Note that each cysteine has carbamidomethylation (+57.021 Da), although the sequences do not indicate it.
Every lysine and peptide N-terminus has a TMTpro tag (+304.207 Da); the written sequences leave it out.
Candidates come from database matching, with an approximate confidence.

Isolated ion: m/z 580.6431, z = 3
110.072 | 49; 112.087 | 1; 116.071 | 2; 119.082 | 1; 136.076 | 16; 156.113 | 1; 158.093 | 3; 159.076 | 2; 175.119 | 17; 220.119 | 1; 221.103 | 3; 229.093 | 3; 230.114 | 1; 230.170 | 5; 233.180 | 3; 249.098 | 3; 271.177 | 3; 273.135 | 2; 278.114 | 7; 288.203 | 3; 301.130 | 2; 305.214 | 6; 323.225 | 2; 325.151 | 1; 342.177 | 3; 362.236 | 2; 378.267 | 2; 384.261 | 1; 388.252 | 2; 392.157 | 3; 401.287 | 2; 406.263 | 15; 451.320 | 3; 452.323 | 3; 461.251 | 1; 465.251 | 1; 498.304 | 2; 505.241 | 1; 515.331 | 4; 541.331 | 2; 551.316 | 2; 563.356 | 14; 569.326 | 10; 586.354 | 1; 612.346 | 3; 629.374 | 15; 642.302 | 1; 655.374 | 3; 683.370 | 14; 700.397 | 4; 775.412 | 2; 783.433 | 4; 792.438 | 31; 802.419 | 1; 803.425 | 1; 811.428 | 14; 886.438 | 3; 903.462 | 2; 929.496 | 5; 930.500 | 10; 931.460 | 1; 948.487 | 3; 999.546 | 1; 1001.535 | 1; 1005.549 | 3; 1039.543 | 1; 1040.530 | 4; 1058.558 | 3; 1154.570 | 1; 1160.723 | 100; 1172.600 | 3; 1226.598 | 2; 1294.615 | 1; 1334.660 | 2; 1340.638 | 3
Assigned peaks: y1 (175.119); y2 (288.203); y3 (401.287); y4 (515.331); y5 (629.374); y6 (792.438); y7 (929.496); y7^2 (465.251); y10 (1334.660); b1 (406.263); b2 (569.326); b3 (683.370); b4 (811.428); b5 (948.487); y1-NH3 (158.093); y2-NH3 (271.177); y3-NH3 (384.261); y4-NH3 (498.304); y5-NH3 (612.346); y6-NH3 (775.412); y8-NH3 (1040.530); y9-NH3 (1154.570); b2-H2O (551.316); b5-NH3 (931.460); a1 (378.267); a2 (541.331); a3 (655.374); a4 (783.433); int(NN) (229.093); int(HY-CO) (273.135); int(YN) (278.114); int(HY) (301.130); int(NNL) (342.177); int(YNN) (392.157); int(YNNL) (505.241); imm(H) (110.072); imm(R-NH3) (112.087); imm(Y) (136.076); tag ion (305.214)
Proposed peptides:
1. TYNQHYNNLLR - 99%
Molecular formula: C71[13C]7H119N21[15N]2O22; Calculated mass: 1738.9076 Da; Cleavages seen: 10 of 10; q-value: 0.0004; Observed mass: 1738.907 Da; Residues the ladder does not order: none

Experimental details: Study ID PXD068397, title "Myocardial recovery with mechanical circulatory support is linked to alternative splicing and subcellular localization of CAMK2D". Sampled organism(s): Homo sapiens. The digest was prepared with trypsin. The peptides were measured on Q Exactive HF-X. Where isotope peaks gave a fragment's charge, it was converted to its singly charged m/z.